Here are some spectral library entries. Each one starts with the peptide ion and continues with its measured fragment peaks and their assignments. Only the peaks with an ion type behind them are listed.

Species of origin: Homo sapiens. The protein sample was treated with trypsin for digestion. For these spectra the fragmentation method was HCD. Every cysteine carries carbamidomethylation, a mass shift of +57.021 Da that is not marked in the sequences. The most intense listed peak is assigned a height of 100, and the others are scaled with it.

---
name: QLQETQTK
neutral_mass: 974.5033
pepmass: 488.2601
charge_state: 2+
peak_mz: [101.071, 102.055, 129.102, 130.086, 147.113, 214.155, 224.139, 225.123, 230.114, 230.148, 242.149, 248.161, 258.108, 352.197, 353.181, 358.681, 359.187, 424.233, 477.269, 479.255, 481.249, 588.295, 606.307, 710.349, 716.356, 717.338, 734.370, 847.441]
i: [39, 7, 37, 8, 24, 25, 21, 20, 6, 7, 17, 36, 9, 6, 21, 7, 20, 8, 36, 100, 6, 18, 38, 6, 7, 37, 39, 15]
ion: ["a1", "immonium E", "y1-H2O", "y1-NH3", "y1", "a2", "b2-H2O", "b2-NH3", "internal-TQ", "y2-H2O", "b2", "y2", "internal-QE", "b3-H2O", "b3-NH3", "y6-H2O^2+", "y3-NH3", "y7^2+", "y4", "precursor-H2O^2+", "b4-H2O", "y5-H2O", "y5", "b6-H2O", "y6-H2O", "y6-NH3", "y6", "y7"]
Conf.: 99%

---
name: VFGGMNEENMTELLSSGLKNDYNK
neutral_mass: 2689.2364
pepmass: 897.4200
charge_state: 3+
peak_mz: [120.081, 129.102, 130.086, 136.076, 147.113, 173.129, 183.113, 201.124, 219.149, 244.094, 246.090, 247.144, 261.156, 262.119, 304.165, 361.187, 424.220, 519.770, 791.406, 791.906, 894.457, 913.950, 914.457, 951.491, 978.469, 1033.983, 1038.520, 1043.001, 1091.496, 1100.020, 1125.556, 1194.033, 1213.558, 1214.038, 1222.565, 1238.648]
i: [80, 34, 7, 27, 12, 8, 6, 8, 100, 12, 10, 35, 11, 22, 11, 10, 24, 6, 8, 10, 8, 25, 37, 10, 39, 10, 13, 29, 10, 43, 52, 9, 10, 11, 75, 27]
ion: ["immonium F", "y1-H2O", "y1-NH3", "immonium Y", "y1", "internal-LS-CO", "internal-LS-H2O", "internal-LS", "a2", "internal-NE", "internal-MN", "b2", "y2", "internal-FGG", "b3", "b4", "y3", "y9^2+", "y14^2+", "y14^2+ iso1", "y7", "y16^2+", "y16^2+ iso1", "y8", "y17^2+", "y18-H2O^2+", "y9", "y18^2+", "y19-NH3^2+", "y19^2+", "y10", "y21^2+", "y22-H2O^2+", "y22-NH3^2+", "y22^2+", "y11"]
Conf.: 99%

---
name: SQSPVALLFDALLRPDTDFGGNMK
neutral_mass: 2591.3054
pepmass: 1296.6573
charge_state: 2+
peak_mz: [169.133, 185.092, 197.129, 216.098, 268.165, 278.153, 284.161, 303.130, 355.197, 381.250, 392.196, 449.218, 494.335, 499.251, 506.239, 552.277, 570.287, 653.308, 665.361, 683.373, 756.429, 778.446, 796.458, 869.382, 943.530, 1012.017, 1012.521, 1047.545, 1048.040, 1058.552, 1081.458, 1145.594, 1146.101, 1189.120, 1189.614, 1237.562, 1288.158, 1350.645, 1463.727, 1511.858, 1512.861, 1534.767, 1649.800, 1723.933, 1724.929, 1779.848, 1796.862, 1909.959, 1940.025, 1941.016, 2023.032, 2024.024, 2094.062, 2095.052]
i: [18, 10, 18, 42, 34, 13, 19, 40, 23, 20, 11, 17, 13, 17, 25, 27, 27, 100, 28, 44, 13, 15, 30, 56, 10, 10, 15, 16, 28, 19, 67, 55, 92, 30, 57, 33, 47, 22, 17, 42, 48, 58, 31, 33, 38, 11, 52, 40, 28, 43, 18, 26, 13, 20]
ion: ["internal-PV-CO", "internal-SP", "internal-PV", "b2", "internal-PVA", "y2", "internal-SPV", "b3", "internal-SPVA", "internal-PVAL", "y3", "y4", "internal-PVALL", "b5", "y5", "b6-H2O", "b6", "y6", "b7-H2O", "b7", "b14^2+", "b8-H2O", "b8", "y8", "b9", "y18^2+", "y18^2+ iso1", "y19^2+", "y19^2+ iso1", "b10", "y10", "y21^2+", "y21^2+ iso1", "y22^2+", "y22^2+ iso1", "y11", "precursor-NH3^2+", "y12", "y13", "b14", "b14 iso1", "y14", "y15", "b16", "b16 iso1", "y16-NH3", "y16", "y17", "b18", "b18 iso1", "y18", "y18 iso1", "y19", "y19 iso1"]
Conf.: 99%